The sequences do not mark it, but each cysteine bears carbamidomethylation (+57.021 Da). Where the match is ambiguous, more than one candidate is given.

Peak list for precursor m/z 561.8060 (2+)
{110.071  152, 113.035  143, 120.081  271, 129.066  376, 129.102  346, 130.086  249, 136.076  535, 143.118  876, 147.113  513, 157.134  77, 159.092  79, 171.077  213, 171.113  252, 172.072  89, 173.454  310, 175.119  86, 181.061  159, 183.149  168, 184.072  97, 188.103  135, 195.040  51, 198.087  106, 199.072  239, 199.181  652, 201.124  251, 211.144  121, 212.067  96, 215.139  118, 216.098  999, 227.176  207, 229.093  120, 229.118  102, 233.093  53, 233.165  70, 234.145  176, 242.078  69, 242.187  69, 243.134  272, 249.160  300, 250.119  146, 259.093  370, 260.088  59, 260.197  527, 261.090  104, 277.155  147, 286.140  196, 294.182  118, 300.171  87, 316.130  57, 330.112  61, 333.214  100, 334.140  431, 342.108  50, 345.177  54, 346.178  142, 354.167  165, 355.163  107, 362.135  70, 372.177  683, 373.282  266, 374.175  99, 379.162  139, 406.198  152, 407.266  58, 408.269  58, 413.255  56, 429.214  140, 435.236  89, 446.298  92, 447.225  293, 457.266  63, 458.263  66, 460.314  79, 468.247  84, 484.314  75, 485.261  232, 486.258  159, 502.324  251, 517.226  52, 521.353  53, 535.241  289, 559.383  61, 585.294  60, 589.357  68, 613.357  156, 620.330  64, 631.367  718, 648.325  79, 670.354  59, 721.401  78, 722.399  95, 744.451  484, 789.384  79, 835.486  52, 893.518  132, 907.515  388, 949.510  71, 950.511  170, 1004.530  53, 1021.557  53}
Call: TNYIEELLK
Estimated probability: 70%
Also possible: TNYIEELIK, probability 25%
Leucine and isoleucine cannot be told apart here.
Precursor neutral mass: 1121.597 Da
Peak assignments, taking the likeliest candidate: 129.102 is y1-18; 130.086 is y1-17; 136.076 is Y immonium; 147.113 is y1; 188.103 is a2; 198.087 is b2-18; 199.072 is b2-17; 216.098 is b2; 242.187 is y2-18; 260.197 is y2; 354.167 is internal IEE-18; 362.135 is b3-17; 372.177 is internal IEE; 373.282 is y3; 379.162 is b3; 406.198 is internal YIE; 484.314 is y4-18; 485.261 is internal IEEL; 502.324 is y4; 535.241 is internal YIEE; 613.357 is y5-18; 631.367 is y5; 744.451 is y6; 907.515 is y7; 1004.530 is y8-17; 1021.557 is y8

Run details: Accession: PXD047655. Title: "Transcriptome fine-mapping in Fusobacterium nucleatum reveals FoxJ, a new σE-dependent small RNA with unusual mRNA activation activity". Sample source (organism): Fusobacterium nucleatum subsp. nucleatum ATCC 23726. Experimental condition: strain: ATCC 23726; material: cells; genome: NZ_CP028109.1. The protein sample was treated with trypsin for digestion. Spectra from Orbitrap Fusion, fragmentation method HCD.